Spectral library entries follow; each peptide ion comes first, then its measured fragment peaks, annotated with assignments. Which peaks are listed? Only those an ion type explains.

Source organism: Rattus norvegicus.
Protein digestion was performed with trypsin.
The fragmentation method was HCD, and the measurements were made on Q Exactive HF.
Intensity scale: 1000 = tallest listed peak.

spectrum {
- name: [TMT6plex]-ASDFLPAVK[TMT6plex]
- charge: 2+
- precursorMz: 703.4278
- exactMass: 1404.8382
n  Mass  I  Ion
1  120.082  98  immonium F
2  230.171  1000  intact tag
3  273.213  102  a1
4  301.208  162  b1
5  376.276  754  y1
6  475.345  168  y2
7  503.268  394  b3
8  643.437  580  y4
9  650.335  220  b4
10  694.423  127  parent-H2O++
11  735.428  95  a5
12  763.420  366  b5
13  903.590  126  y6
14  931.503  100  b7
}
Confidence in the match: high

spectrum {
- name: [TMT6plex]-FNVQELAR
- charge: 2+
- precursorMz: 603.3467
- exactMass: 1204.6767
n  Mass  I  Ion
1  120.081  192  immonium F
2  158.093  93  y1-NH3
3  175.119  721  y1
4  230.171  1000  intact tag
5  359.244  109  y3
6  590.348  87  b3
7  718.409  101  b4
8  829.458  102  y7
9  847.454  216  b5
10  960.529  87  b6
11  1031.557  100  b7
}
Confidence in the match: high

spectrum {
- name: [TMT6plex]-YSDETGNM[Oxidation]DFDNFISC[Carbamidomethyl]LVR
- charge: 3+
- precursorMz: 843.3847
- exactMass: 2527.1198
n  Mass  I  Ion
1  120.081  608  immonium F
2  136.076  105  immonium Y
3  175.119  444  y1
4  230.171  162  intact tag
5  263.071  141  internal M[Oxidation]D
6  274.188  179  y2
7  387.271  123  y3
8  547.306  177  y4
9  595.294  349  b3
10  634.336  1000  y5
11  724.337  443  b4
12  747.420  701  y6
13  825.383  416  b5
14  882.404  341  b6
15  894.488  340  y7
16  996.448  367  b7
17  1008.533  316  y8
18  1106.533  101  y9-NH3
19  1123.560  452  y9
20  1258.510  123  b9
21  1270.624  192  y10
22  1385.665  161  y11
}
Confidence in the match: high

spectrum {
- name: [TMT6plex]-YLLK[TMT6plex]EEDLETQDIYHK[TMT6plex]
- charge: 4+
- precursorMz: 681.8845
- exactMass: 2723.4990
n  Mass  I  Ion
1  110.072  308  immonium H
2  136.076  290  immonium Y
3  230.170  427  intact tag
4  257.171  527  y2++
5  338.703  303  y3++
6  345.140  162  internal TQD
7  376.276  989  y1
8  395.243  153  y4++
9  513.335  937  y2
10  675.391  501  b7++
11  676.400  648  y3
12  677.623  104  parent-NH3++++
13  731.935  268  b8++
14  796.453  451  b9++
15  846.983  215  b10++
16  968.521  1000  b12++
}
Confidence in the match: high